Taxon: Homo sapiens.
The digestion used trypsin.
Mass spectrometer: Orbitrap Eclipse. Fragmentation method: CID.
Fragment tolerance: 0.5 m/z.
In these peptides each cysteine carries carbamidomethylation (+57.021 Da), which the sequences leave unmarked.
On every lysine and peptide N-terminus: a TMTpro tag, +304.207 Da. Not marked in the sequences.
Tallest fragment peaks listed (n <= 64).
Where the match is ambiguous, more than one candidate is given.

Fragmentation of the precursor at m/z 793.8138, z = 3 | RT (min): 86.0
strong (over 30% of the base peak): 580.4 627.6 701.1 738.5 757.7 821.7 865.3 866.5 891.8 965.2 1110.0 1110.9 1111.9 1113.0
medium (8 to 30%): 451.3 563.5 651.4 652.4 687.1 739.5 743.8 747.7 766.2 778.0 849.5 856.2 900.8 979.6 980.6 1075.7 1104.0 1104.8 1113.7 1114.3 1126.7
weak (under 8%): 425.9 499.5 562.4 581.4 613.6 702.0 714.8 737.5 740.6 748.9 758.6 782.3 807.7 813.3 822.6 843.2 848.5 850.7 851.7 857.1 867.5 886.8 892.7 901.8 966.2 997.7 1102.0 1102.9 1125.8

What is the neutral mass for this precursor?
2378.420 Da, calculated as (m/z − 1.00728) × 3.

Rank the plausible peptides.
KLFQQFLQSAEK (prob. 0.99)

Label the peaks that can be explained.
451.3	y1
580.4	y2
651.4	y3
738.5	y4
866.5	y5
979.6	y6
1126.7	y7
737.5	b1
425.9	b2^2
997.7	b3
499.5	b3^2
1125.8	b4
563.5	b4^2
701.1	b6^2
757.7	b7^2
821.7	b8^2
865.3	b9^2
900.8	b10^2
965.2	b11^2
562.4	y2-18
848.5	y5-18
849.5	y5-17
856.2	b9-18^2
891.8	b10-18^2
627.6	b5^2 or y8^2
581.4	y2 iso1
652.4	y3 iso1
739.5	y4 iso1
867.5	y5 iso1

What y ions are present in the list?
y1, y2, y3, y4, y5, y6 and y7.